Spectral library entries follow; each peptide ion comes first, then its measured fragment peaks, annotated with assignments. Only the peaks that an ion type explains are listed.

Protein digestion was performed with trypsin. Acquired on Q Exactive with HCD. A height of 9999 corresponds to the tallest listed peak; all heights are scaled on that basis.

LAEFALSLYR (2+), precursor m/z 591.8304
120.081	4636 = imm F
136.076	2553 = imm Y
157.134	7397 = a_2
158.093	924 = y_1-17
173.093	1063 = int AE-28
173.129	9999 = int LS-28
175.119	3899 = y_1
185.129	8363 = b_2
191.118	563 = int FA-28
201.087	1706 = int AE
201.123	4772 = int LS
219.114	1426 = int FA
249.124	1743 = int EF-28
254.150	579 = int ALS-18
272.162	510 = int ALS
277.119	693 = int EF
314.171	2333 = b_3
321.156	2827 = y_2-17
332.197	538 = int FAL
338.183	1560 = y_2
348.155	1853 = int AEF
434.243	733 = y_3-17
451.266	1052 = y_3
521.274	564 = y_4-17
538.299	5322 = y_4
651.383	5463 = y_5
722.420	5991 = y_6
869.487	5722 = y_7
980.523	1131 = y_8-18
998.531	4362 = y_8
1069.570	2320 = y_9
Estimated probability: 0.99